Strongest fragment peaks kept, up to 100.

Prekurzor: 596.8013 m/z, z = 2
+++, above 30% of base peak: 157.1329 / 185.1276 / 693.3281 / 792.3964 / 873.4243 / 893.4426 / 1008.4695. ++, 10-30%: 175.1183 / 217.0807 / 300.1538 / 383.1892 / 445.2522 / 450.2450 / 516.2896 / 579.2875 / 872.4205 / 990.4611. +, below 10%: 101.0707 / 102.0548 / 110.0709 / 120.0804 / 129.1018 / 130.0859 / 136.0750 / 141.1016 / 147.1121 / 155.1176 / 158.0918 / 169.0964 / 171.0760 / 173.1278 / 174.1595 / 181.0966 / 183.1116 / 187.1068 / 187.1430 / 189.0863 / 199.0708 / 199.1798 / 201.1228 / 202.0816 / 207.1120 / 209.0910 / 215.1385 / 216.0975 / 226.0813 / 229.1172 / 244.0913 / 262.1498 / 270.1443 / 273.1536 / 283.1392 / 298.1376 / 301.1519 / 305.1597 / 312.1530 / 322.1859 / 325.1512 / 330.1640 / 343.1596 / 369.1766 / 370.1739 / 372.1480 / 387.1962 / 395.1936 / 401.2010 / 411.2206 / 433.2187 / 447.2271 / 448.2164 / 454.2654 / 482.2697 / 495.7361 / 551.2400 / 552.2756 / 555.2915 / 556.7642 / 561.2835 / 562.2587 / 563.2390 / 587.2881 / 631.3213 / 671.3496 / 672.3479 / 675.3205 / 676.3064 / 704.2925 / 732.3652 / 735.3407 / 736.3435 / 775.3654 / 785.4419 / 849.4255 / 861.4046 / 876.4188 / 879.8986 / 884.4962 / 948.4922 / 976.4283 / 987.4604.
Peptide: ALDTVNEQFR [99%]
Modified residues: none
Chemical formula: C51H81N15O18
Monoisotopic mass: 1191.5884 Da
Error: -0.3 ppm
Matched intensity: 71%
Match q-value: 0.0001
From protein: Chemotaxis protein CheA (VC_2063, Q9KQD7)
Order not shown by the fragments: none
Labelled peaks: 101.07 immonium Q | 102.05 immonium E | 120.08 immonium F | 157.13 a2+ | 158.09 y1-NH3+ | 173.13 TV-CO internal | 175.12 y1+ | 183.11 TV-H2O internal | 185.13 b2+ | 189.09 DT-CO internal | 199.07 DT-H2O internal | 201.12 TV internal | 216.10 NE-CO internal | 217.08 DT internal | 226.08 NE-H2O internal | 229.12 LD internal | 244.09 NE internal | 300.15 b3+ | 305.16 y2-NH3+ | 312.15 LDT-H2O internal | 322.19 y2+ | 325.15 VNE-H2O internal | 330.16 LDT internal | 343.16 VNE internal | 372.15 NEQ internal | 383.19 b4-H2O+ | 401.20 b4+ | 433.22 y3-NH3+ | 447.23 y7++ | 450.25 y3+ | 495.74 y8-H2O++ | 552.28 y9-H2O++ | 561.28 y9++ | 562.26 y4-NH3+ | 579.29 y4+ | 675.32 y5-H2O+ | 676.31 y5-NH3+ | 693.33 y5+ | 775.37 y6-NH3+ | 792.40 y6+ | 876.42 y7-NH3+ | 893.44 y7+ | 990.46 y8-H2O+ | 1008.47 y8+

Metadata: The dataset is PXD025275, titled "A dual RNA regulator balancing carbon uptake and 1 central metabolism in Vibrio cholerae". The sample under study is from Vibrio cholerae O1 biovar El Tor str. N16961. Experimental condition: material: cell lysate immunoprecipitate; genotype: wild type with SPA-tagged vcdP over-expression plasmid; treatment: anti-FLAG pull-down; medium: LB; time: mid-log phase. The peptides result from digestion with trypsin. Fragmentation by HCD; spectra measured on Q Exactive Plus.